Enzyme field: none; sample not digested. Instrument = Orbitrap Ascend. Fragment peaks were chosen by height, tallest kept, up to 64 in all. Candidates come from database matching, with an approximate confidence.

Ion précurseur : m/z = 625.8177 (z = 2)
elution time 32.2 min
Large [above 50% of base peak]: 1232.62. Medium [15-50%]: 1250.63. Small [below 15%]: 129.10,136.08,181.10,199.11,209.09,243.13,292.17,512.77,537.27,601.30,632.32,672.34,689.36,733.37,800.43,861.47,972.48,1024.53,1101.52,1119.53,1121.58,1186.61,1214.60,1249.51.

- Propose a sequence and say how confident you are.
  1) EPYKTAKGDEL	99%

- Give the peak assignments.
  {"y6": 632.32, "y7": 733.37, "y8": 861.47, "y9": 1024.53, "y9^2": 512.77, "y10": 1121.58, "b10": 1119.53, "y2-H2O": 243.13, "b2-H2O": 209.09, "b5-H2O": 601.30, "b6-H2O": 672.34, "b7-H2O": 800.43, "b9-H2O": 972.48, "b10-H2O": 1101.52, "a2": 199.11, "parent": 1250.63, "imm. Y": 136.08}

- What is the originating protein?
  AF4/FMR2 family member 1 (AFF1, P51825), residues 43 to 53.

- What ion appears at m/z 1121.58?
  The peak at m/z 1121.58 comes from y10, that is, the last 10 residues (PYKTAKGDEL), charge 1+.